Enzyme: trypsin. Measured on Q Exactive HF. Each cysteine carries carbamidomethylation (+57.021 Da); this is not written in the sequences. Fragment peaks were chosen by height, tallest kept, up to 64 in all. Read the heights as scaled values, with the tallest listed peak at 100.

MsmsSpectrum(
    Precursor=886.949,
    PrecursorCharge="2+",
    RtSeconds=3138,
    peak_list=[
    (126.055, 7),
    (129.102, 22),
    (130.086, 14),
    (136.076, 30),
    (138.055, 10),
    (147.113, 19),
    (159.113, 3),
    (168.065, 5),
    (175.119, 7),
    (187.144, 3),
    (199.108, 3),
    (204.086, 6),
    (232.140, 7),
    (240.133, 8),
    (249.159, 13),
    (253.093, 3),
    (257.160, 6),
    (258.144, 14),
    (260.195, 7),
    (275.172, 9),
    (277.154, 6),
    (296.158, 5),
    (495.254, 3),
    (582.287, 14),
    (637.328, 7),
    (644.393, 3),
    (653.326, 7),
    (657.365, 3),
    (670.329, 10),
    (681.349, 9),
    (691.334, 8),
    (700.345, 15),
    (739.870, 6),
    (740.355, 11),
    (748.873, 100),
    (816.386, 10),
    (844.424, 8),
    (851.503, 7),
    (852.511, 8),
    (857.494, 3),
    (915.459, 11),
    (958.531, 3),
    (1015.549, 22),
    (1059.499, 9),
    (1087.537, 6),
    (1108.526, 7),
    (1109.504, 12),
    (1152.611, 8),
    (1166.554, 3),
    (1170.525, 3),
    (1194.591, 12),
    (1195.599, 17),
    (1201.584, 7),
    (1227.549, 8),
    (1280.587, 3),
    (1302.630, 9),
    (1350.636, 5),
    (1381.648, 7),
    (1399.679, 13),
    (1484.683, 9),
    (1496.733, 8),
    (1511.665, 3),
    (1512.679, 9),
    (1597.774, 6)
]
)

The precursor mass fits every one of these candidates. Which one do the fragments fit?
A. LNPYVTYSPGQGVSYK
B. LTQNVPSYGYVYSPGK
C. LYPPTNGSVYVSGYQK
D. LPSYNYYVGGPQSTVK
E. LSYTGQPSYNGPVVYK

Final answer: C, LYPPTNGSVYVSGYQK.

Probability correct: 0.99
Fragment ions: y14^2+ 748.873 | imm(Y) 136.076 | y1-H2O 129.102 | y1 147.113 | y13^2+ 700.345 | y1-NH3 130.086 | y2-NH3 258.144 | y5 582.287 | y13 1399.679 | a2 249.159 | y14-NH3^2+ 740.355 | y6 681.349 | y2 275.172 | y12 1302.630 | y7 844.424 | y13-H2O^2+ 691.334 | y14 1496.733 | y11 1201.584 | y14-H2O^2+ 739.870 | b2 277.154 | y10 1087.537 | y2-H2O 257.160 | internal-PPT 296.158 | y4 495.254 | internal-PT 199.108